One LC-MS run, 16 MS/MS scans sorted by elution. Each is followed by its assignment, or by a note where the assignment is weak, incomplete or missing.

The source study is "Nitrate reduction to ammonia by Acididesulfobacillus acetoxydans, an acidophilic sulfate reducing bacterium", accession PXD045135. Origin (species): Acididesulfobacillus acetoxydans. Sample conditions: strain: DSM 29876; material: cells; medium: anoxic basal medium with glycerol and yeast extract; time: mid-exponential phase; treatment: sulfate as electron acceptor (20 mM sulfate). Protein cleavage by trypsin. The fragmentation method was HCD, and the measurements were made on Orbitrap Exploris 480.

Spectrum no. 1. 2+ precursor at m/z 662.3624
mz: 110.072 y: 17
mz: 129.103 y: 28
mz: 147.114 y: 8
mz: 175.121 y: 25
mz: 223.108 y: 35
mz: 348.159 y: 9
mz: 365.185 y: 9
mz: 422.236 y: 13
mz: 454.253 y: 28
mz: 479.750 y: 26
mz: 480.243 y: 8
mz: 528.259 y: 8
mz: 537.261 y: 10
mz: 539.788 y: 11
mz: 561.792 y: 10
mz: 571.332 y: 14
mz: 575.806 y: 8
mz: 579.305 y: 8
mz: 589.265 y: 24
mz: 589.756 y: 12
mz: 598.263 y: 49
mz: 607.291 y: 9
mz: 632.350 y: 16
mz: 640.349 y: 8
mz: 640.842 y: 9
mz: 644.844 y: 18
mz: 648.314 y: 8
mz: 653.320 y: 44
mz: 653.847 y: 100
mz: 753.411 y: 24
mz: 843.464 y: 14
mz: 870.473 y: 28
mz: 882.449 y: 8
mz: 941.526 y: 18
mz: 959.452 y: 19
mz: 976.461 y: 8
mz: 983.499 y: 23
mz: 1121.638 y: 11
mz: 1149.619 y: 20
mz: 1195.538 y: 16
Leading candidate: LARTEGLEAHAR
Confidence: 99%
Formula: C55H94N20O18; Protein: Histidinol dehydrogenase (hisD, A0A8S0X6C4)
Assigned peaks: 110.072 H immonium; 175.121 y1; 454.253 y4; 539.788 b10^2; 561.792 y10-NH3^2; 571.332 b5; 653.847 precursor-NH3^2; 753.411 y7; 870.473 b8; 882.449 y8; 941.526 b9; 983.499 y9; 1149.619 b11

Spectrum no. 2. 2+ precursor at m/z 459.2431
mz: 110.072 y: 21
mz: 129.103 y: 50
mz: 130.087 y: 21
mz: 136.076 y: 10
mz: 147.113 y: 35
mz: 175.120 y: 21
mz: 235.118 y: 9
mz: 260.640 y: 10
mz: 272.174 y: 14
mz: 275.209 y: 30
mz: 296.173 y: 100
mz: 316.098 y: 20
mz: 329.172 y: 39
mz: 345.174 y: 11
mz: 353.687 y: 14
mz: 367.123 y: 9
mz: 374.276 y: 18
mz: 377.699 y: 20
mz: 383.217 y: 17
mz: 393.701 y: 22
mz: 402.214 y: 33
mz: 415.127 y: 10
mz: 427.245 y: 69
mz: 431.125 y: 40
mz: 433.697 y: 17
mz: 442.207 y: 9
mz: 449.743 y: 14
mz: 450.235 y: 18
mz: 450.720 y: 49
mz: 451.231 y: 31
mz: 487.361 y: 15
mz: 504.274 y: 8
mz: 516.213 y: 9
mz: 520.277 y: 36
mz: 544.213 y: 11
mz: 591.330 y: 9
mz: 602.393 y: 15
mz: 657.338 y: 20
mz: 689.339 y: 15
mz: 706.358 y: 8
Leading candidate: (pyro)-QGM(ox)DLVKK
Confidence: 99%
Formula: C39H68N10O13S; Protein: PrkA serine protein kinase C-terminal domain (DEACI_1900, A0A8S0XBH5)
Assigned peaks: 129.103 y1-H2O; 130.087 y1-NH3; 147.113 y1; 275.209 y2; 316.098 b3; 374.276 y3; 427.245 precursor-CH4SO^2; 431.125 b4; 450.235 precursor-H2O^2; 487.361 y4; 516.213 a5; 544.213 b5; 602.393 y5

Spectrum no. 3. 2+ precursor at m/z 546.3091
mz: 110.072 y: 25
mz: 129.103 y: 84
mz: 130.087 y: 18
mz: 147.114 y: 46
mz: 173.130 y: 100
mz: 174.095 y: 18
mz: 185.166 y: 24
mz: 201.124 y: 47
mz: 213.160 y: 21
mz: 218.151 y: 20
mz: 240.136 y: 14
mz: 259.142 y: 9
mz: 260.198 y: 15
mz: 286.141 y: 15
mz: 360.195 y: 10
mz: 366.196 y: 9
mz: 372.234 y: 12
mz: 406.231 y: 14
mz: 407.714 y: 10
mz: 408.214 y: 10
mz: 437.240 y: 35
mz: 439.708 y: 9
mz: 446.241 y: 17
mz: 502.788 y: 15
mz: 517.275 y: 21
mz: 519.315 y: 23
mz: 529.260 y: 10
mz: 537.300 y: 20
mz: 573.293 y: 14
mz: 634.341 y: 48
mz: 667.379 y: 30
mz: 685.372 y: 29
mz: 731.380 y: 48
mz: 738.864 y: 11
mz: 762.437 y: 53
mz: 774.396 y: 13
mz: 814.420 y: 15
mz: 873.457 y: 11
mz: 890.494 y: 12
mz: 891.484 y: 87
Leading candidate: SLEKDISTAK
Confidence: 90%
Formula: C46H82N12O18; Protein: Septum formation initiator (DEACI_0196, A0A8S0Y4E2)
Assigned peaks: 129.103 y1-H2O; 130.087 y1-NH3; 147.114 y1; 173.130 a2; 201.124 b2; 218.151 y2; 406.231 y4; 437.240 y8-H2O^2; 446.241 y8^2; 502.788 y9^2; 519.315 y5; 537.300 precursor-H2O^2; 573.293 b5; 634.341 y6; 762.437 y7; 891.484 y8

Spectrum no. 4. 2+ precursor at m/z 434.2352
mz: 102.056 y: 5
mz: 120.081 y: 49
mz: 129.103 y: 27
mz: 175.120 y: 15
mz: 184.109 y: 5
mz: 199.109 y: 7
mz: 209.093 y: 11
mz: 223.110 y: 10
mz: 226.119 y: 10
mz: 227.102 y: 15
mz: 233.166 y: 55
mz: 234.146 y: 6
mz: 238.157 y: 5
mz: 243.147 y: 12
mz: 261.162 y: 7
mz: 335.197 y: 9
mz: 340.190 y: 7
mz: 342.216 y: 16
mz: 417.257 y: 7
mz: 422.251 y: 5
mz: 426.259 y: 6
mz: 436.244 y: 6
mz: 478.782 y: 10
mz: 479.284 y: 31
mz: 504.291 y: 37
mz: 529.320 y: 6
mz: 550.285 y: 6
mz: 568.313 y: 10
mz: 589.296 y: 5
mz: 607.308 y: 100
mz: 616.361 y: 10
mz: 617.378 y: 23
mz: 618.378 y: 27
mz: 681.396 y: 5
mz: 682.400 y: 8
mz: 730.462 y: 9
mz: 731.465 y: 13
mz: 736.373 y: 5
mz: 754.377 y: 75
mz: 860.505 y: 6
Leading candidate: LFGNTTSK
Confidence: 99%
Formula: C38H62N10O13; Protein: Glutamate-ammonia ligase (DEACI_1898, A0A8S0WND1)
Assigned peaks: 120.081 F immonium; 129.103 y1-H2O; 233.166 a2; 234.146 y2; 261.162 b2; 335.197 y3; 436.244 y4; 550.285 y5; 589.296 y6-H2O; 607.308 y6; 736.373 y7-H2O; 754.377 y7
Further peaks fit a co-eluting peptide: NKVPEILSNKR (3+), giving 175.120 y1; 243.147 b2; 342.216 b3; 417.257 y3; 504.291 y4; 568.313 b5; 617.378 y5; 681.396 b6; 730.462 y6

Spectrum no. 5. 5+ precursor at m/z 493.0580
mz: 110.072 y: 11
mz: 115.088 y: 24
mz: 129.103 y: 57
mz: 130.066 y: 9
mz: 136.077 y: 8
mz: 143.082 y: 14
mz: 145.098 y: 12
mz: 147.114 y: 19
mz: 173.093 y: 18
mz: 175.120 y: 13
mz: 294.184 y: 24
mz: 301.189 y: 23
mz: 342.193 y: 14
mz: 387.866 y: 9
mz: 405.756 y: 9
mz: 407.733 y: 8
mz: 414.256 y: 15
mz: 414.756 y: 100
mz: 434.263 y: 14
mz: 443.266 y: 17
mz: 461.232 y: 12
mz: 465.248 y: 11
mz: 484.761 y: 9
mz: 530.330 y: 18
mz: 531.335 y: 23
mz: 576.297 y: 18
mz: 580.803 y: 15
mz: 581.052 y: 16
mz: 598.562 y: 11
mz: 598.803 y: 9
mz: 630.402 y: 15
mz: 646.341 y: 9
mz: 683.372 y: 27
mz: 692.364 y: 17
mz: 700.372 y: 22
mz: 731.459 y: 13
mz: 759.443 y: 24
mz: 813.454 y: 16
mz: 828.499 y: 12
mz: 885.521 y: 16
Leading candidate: AAGYRPHTSWSAPHIKGNGATPGK
Confidence: 60%
Lower-ranked matches: none of these [40%]
Assigned peaks: 110.072 H immonium; 115.088 a2; 129.103 y1-H2O; 136.077 Y immonium; 143.082 b2; 147.114 y1; 301.189 y3; 700.372 y20^3

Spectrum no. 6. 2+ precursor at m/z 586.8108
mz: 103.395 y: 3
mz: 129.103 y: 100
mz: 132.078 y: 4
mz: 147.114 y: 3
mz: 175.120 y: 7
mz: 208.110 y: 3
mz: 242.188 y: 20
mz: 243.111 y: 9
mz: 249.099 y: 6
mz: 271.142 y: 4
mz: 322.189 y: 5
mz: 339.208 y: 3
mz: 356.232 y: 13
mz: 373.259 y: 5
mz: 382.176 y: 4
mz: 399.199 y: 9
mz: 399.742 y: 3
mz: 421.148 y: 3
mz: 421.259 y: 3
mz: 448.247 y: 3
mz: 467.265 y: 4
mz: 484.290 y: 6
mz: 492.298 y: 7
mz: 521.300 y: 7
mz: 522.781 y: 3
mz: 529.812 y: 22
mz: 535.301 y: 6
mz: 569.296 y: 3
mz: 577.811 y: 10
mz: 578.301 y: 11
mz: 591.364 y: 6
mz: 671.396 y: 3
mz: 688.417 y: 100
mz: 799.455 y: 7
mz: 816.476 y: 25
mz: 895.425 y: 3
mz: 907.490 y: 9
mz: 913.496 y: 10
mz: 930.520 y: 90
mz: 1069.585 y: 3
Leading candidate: QHGDLYAQLK
Confidence: 90%
Formula: C52H81N15O16; Protein: Curved DNA-binding protein (DEACI_2490, A0A8S0WZ70)
Assigned peaks: 129.103 y1-H2O; 147.114 y1; 249.099 b2-NH3; 421.148 b4-NH3; 522.781 y9^2; 577.811 precursor-H2O^2; 578.301 precursor-NH3^2; 907.490 y8
Further peaks fit a co-eluting peptide: LKNQPVAVFR (2+), giving 175.120 y1; 242.188 b2; 322.189 y2; 356.232 b3; 421.259 y3; 484.290 b4; 591.364 y5; 688.417 y6; 816.476 y7; 930.520 y8

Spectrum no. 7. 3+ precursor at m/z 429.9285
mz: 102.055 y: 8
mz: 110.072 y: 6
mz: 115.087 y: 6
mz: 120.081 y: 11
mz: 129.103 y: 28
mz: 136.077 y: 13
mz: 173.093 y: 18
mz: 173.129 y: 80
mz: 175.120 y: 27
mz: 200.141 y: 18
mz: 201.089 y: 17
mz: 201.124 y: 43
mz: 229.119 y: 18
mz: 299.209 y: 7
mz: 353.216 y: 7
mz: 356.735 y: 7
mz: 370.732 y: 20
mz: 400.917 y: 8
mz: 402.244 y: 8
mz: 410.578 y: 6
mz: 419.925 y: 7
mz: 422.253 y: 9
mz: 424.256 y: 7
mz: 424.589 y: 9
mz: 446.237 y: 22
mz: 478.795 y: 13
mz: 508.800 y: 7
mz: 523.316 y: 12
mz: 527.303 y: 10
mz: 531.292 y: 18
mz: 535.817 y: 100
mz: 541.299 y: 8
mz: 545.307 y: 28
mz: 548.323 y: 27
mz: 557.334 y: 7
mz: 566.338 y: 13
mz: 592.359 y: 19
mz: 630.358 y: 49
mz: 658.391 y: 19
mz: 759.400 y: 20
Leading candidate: SLNLRRPIYR
Confidence: 90%
Formula: C57H98N20O14; Protein: S-adenosylmethionine synthase (metK, A0A8S0X6W3)
Assigned peaks: 136.077 Y immonium; 173.129 a2; 175.120 y1; 201.124 b2; 370.732 b6^2; 400.917 y9^3; 422.253 y6-NH3^2; 424.256 precursor-NH3^3; 424.589 precursor-NH3^3 M+1; 478.795 y7-NH3^2; 531.292 y4-NH3; 535.817 y8-NH3^2; 548.323 y4; 557.334 b9^2; 566.338 b5-H2O; 592.359 y9-NH3^2

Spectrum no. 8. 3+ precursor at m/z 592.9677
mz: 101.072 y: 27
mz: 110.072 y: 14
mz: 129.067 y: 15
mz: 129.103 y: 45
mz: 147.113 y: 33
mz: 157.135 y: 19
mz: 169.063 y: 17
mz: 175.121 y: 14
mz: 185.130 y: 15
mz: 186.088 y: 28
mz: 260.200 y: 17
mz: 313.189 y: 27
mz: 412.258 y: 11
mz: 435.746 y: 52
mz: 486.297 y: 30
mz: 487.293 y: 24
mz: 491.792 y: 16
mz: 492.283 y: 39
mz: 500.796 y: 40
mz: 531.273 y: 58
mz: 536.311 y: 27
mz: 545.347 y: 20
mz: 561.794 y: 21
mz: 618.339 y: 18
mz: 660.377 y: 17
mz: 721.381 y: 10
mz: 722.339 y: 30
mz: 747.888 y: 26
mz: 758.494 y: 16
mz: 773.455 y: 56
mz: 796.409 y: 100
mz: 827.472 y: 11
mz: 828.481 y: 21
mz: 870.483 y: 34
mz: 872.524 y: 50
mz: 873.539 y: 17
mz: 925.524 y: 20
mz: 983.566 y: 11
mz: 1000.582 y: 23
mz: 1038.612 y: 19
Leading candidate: GQPGAMLHDPEEIARR
Confidence: 90%
Formula: C74H121N25O24S; Protein: 5-oxoprolinase subunit A (pxpA, A0A8S0Y1J9)
Assigned peaks: 101.072 Q immonium; 110.072 H immonium; 169.063 b2-NH3; 175.121 y1; 186.088 b2; 435.746 y7^2; 531.273 y14^3; 561.794 y9^2; 618.339 y10^2; 747.888 y13^2; 796.409 y14^2; 870.483 y7
Further peaks fit a co-eluting peptide: LAQVLDRELK (2+), giving 147.113 y1; 185.130 b2; 260.200 y2; 313.189 b3; 412.258 b4; 545.347 y4; 660.377 y5; 773.455 y6; 872.524 y7; 925.524 b8; 1000.582 y8

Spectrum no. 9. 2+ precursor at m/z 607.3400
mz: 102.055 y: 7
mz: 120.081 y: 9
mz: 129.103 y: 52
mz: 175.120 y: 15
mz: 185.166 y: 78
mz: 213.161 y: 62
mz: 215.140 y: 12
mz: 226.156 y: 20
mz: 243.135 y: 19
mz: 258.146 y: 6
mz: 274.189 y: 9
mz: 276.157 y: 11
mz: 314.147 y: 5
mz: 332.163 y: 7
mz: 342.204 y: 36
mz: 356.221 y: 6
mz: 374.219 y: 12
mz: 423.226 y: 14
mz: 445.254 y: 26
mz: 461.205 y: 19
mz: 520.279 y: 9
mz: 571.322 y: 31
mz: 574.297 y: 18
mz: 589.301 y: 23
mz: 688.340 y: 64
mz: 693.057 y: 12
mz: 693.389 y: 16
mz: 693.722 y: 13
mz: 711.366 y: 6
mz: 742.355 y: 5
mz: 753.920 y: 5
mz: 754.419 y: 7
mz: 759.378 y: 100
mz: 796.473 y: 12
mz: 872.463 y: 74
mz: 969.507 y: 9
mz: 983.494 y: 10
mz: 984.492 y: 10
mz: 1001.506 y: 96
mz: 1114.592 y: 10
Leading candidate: VLELANEAAQR
Confidence: 90%
Formula: C51H88N16O18; Protein: ATP-dependent Clp protease ATP-binding subunit signature (DEACI_0692, A0A8S0VVS2)
Assigned peaks: 102.055 E immonium; 175.120 y1; 185.166 a2; 213.161 b2; 215.140 int. LE-CO; 243.135 int. LE; 342.204 b3; 356.221 int. LEL; 374.219 y3; 445.254 y4; 574.297 y5; 688.340 y6; 742.355 y7-NH3; 759.378 y7; 872.463 y8; 983.494 y9-H2O; 984.492 y9-H2O M+1; 1001.506 y9; 1114.592 y10

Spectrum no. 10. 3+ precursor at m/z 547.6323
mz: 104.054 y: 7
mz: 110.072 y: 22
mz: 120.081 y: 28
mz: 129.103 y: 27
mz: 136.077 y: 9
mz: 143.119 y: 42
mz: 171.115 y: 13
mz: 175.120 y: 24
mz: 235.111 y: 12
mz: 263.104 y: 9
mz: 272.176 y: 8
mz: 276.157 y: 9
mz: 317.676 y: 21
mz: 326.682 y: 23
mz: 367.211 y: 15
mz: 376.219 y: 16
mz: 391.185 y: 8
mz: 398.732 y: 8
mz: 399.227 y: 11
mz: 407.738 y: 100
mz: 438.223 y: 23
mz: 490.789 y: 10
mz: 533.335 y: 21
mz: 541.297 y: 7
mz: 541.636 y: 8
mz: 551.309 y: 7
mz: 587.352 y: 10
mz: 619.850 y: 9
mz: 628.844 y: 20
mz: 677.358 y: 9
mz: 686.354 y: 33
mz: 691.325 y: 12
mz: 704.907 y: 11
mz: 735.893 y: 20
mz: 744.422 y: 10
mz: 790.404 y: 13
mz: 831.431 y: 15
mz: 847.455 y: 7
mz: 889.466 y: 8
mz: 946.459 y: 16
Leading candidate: GLVDDVIDPRETRR
Confidence: 90%
Formula: C68H117N23O24; Protein: Acetyl-CoA carboxylase (DEACI_2480, A0A8S0WZ59)
Assigned peaks: 143.119 a2; 171.115 b2; 175.120 y1; 398.732 y6-H2O^2; 399.227 y6-NH3^2; 407.738 y6^2; 541.636 precursor-H2O^3; 628.844 y10^2; 677.358 y11-H2O^2; 686.354 y11^2; 735.893 y12^2
Further peaks fit a co-eluting peptide: RGSHITVVVGDKKED (3+), giving 391.185 y3; 438.223 b4; 551.309 b5; 691.325 y6; 790.404 y7; 889.466 y8

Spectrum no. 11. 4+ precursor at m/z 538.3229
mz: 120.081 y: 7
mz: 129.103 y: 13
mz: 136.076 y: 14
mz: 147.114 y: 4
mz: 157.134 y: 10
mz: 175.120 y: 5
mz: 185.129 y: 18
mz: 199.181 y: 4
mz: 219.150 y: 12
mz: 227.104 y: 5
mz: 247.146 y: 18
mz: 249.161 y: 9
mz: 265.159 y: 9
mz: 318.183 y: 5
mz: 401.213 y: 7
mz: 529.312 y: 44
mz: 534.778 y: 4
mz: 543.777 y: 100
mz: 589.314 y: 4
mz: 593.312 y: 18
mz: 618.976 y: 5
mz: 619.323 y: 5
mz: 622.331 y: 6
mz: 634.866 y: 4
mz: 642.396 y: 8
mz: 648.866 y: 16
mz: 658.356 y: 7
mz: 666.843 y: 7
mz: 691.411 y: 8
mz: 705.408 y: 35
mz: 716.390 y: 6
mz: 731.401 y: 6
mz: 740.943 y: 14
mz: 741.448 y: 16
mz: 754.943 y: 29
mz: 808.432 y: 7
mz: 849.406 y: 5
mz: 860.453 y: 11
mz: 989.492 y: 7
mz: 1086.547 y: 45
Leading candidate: RFLGDNVQRPLLVLPERK
Confidence: 90%
Formula: C97H164N30O25; Protein: Dihydroprymidine dehydrogenase domain II, 4Fe-4S cluster (DEACI_4127, A0A8S0WRH5)
Assigned peaks: 120.081 F immonium; 129.103 y1-H2O; 147.114 y1; 265.159 y4^2; 318.183 int. FLG; 529.312 y4; 589.314 b5; 642.396 y5; 648.866 b11^2; 705.408 b12^2; 754.943 b13^2

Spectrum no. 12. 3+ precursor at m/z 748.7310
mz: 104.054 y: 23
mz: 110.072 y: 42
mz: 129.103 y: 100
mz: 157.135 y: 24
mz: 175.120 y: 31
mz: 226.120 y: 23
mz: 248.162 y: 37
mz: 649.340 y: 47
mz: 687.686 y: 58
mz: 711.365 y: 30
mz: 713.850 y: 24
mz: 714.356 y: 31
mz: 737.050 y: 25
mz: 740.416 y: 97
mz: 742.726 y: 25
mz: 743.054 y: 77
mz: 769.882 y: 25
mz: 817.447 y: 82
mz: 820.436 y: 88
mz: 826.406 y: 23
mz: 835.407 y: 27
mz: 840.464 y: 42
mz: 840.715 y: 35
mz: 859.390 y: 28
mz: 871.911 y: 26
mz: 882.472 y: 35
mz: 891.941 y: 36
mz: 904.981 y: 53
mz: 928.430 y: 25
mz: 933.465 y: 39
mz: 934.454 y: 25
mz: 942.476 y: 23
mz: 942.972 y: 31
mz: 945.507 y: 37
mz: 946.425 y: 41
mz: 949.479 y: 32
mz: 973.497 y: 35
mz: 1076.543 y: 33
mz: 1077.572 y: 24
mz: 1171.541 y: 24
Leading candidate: LANHSEQSVREISSMITLTK
Confidence: 90%
Formula: C94H162N28O33S; Protein: Methyl-accepting chemotaxis protein (DEACI_0123, A0A8S0XUJ7)
Assigned peaks: 104.054 M immonium; 110.072 H immonium; 129.103 y1-H2O; 157.135 a2; 248.162 y2; 649.340 y17^3; 742.726 precursor-H2O^3; 743.054 precursor-NH3^3; 769.882 b14^2; 826.406 b15-H2O^2; 835.407 b15^2; 891.941 b16^2; 904.981 y16^2; 933.465 b17-H2O^2; 942.476 b17^2; 942.972 b17^2 M+1; 973.497 y17^2

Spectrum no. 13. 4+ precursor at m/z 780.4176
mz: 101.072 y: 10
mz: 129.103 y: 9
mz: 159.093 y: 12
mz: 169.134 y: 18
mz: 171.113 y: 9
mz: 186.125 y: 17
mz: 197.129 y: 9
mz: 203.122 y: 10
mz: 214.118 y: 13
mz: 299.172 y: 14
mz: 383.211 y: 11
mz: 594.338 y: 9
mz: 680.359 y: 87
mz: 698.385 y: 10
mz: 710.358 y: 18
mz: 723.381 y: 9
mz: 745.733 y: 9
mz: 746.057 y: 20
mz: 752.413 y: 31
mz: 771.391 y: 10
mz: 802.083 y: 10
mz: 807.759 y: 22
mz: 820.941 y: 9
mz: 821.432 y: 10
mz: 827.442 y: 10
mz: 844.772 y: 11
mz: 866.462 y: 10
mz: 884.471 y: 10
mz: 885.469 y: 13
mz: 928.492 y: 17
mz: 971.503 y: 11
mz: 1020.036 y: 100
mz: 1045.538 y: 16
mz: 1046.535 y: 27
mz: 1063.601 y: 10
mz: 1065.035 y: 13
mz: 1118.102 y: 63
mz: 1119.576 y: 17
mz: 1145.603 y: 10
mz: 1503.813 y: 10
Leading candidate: LGTQGLQWPVPTAEHPGTKFLHEGKFSR
Confidence: 90%
Formula: C143H216N40O39; Protein: Formate dehydrogenase (DEACI_0613, A0A8S0WMR2)
Assigned peaks: 101.072 Q immonium; 159.093 W immonium; 169.134 int. PV-CO; 171.113 b2; 186.125 int. GK; 197.129 int. PV; 299.172 int. QGL; 383.211 int. WPV; 594.338 y5; 680.359 y18^3; 698.385 b7; 723.381 y6; 745.733 y20^3; 752.413 y13^2; 807.759 y21^3; 820.941 y14^2; 866.462 b8-H2O; 884.471 b8; 885.469 b17^2; 971.503 y17^2; 1020.036 y18^2; 1065.035 b20-NH3^2; 1118.102 y20^2; 1503.813 y13

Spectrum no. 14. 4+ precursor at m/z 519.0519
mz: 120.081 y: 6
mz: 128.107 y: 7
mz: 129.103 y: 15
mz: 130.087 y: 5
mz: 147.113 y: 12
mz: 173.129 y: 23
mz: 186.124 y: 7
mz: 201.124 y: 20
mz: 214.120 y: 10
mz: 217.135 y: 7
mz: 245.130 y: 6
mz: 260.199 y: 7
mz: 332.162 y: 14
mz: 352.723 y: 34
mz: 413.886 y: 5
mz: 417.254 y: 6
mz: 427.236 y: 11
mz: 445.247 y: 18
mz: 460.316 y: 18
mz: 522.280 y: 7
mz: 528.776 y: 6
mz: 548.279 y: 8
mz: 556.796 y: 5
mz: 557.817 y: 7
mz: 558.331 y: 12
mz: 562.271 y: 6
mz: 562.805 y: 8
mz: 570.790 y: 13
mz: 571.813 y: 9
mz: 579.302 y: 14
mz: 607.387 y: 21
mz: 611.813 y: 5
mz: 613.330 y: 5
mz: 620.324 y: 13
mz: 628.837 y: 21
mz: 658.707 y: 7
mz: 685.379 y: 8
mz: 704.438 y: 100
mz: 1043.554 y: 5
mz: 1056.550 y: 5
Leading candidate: VTGDKSNKVNVNIPFSLIK
Confidence: 99%
Formula: C93H157N25O28; Protein: YvlB/LiaX N-terminal domain-containing protein (DEACI_0703, A0A8S0WLK9)
Assigned peaks: 120.081 F immonium; 129.103 y1-H2O; 130.087 y1-NH3; 147.113 y1; 173.129 a2; 186.124 int. VN-CO; 201.124 b2; 214.120 int. VN; 217.135 int. PF-CO; 245.130 int. PF; 260.199 y2; 332.162 int. PFS; 352.723 y6^2; 445.247 int. IPFS; 460.316 y4; 522.280 b10^2; 558.331 int. PFSLI; 562.805 b11-H2O^2; 571.813 b11^2; 607.387 y5; 620.324 b12-NH3^2; 628.837 b12^2; 658.707 y18^3; 685.379 b13^2; 704.438 y6; 1043.554 b10

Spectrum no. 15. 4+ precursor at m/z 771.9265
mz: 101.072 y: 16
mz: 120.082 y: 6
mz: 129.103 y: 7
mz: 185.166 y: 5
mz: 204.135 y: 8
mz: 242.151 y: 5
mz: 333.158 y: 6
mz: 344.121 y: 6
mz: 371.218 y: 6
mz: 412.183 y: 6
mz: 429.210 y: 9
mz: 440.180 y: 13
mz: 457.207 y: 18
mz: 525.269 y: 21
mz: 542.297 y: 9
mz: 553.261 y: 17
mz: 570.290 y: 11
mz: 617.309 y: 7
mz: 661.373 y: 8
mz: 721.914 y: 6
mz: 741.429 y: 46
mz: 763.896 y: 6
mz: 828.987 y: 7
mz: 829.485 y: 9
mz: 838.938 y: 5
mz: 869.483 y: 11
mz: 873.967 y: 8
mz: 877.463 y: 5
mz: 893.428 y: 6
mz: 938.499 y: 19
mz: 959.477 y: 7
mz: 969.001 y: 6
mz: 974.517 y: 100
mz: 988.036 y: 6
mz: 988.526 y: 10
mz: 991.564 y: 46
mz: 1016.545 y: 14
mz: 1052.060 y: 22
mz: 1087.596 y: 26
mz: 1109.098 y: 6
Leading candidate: AIRPDTILLSVMHANNEVGAIQPVAEIGR
Confidence: 90%
Formula: C134H226N40O41S; Protein: Cysteine desulfurase IscS (iscS, A0A8S0WNZ6)
Assigned peaks: 101.072 Q immonium; 242.151 int. GAI; 371.218 y7^2; 457.207 int. NNEV; 661.373 y13-NH3^2; 741.429 y7; 869.483 y8; 873.967 b16^2; 938.499 b17^2; 988.036 b18^2; 1016.545 b19^2; 1052.060 b20^2

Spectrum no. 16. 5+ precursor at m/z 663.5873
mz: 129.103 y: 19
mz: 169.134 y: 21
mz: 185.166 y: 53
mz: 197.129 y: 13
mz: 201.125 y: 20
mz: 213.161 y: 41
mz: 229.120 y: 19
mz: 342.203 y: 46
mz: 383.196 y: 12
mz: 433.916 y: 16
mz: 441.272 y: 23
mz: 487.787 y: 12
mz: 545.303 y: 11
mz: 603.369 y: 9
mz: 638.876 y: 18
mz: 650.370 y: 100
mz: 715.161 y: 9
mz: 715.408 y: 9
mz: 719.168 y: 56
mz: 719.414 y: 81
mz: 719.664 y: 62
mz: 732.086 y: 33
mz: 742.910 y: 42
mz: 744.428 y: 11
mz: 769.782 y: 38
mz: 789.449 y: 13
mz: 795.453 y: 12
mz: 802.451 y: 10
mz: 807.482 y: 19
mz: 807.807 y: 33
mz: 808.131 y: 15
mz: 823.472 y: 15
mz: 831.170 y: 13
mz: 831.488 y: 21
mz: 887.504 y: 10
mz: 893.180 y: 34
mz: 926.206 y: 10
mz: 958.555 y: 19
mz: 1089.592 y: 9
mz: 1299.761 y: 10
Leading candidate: IVEVPVGEALIGRVVNALGQPIDGKGEIKTNK
Confidence: 90%
Formula: C147H253N41O45; Protein: ATP synthase subunit alpha (atpA, A0A8S0W1Q7)
Assigned peaks: 129.103 y1-H2O; 169.134 int. VP-CO; 185.166 a2; 197.129 int. VP; 201.125 int. VE-CO; 213.161 b2; 229.120 int. VE; 342.203 b3; 383.196 int. PVGE; 433.916 y12^3; 441.272 b4; 487.787 y9^2; 545.303 y10^2; 650.370 y12^2; 715.408 y6-NH3; 732.086 y21^3; 742.910 y14^2; 769.782 y22^3; 789.449 y7; 807.482 y23^3; 823.472 b8; 893.180 y26^3; 926.206 y27^3; 958.555 y28^3; 1089.592 y10